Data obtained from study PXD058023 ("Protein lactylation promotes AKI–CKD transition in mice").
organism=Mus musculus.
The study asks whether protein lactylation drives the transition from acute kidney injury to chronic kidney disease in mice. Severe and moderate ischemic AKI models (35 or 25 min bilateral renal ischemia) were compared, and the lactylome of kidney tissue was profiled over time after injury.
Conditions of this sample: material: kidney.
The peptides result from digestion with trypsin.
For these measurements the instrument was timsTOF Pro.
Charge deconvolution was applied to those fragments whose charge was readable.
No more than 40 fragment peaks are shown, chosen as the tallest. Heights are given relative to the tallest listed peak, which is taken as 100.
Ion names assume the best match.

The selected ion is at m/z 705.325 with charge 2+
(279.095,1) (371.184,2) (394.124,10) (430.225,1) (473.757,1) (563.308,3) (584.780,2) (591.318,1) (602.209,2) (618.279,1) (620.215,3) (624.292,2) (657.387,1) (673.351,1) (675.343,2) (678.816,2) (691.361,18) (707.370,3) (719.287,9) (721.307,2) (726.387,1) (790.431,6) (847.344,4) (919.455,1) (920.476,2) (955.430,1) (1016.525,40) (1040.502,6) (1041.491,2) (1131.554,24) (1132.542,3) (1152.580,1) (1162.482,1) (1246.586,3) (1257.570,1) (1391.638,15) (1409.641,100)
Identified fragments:
  563.308 y4+
  691.361 y5+
  790.431 y6+
  1016.525 y8+
  1131.554 y9+
  1246.586 y10+
  279.095 b2+
  394.124 b3+
  620.215 b5+
  719.287 b6+
  847.344 b7+
  1162.482 b9+
  673.351 y5-H2O+
  602.209 b5-H2O+
  1409.641 precursor+
Assignment: YDDPEVQK[+72.0211]DTK (good)
Mods: lactylation on K8
Elemental formula: C60H92N14O25
Calculated monoisotopic mass: 1408.6358 Da
Explained intensity: 81%
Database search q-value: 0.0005
Protein: Stress-70 protein, mitochondrial (Hspa9, P38647)
Organism: Mus musculus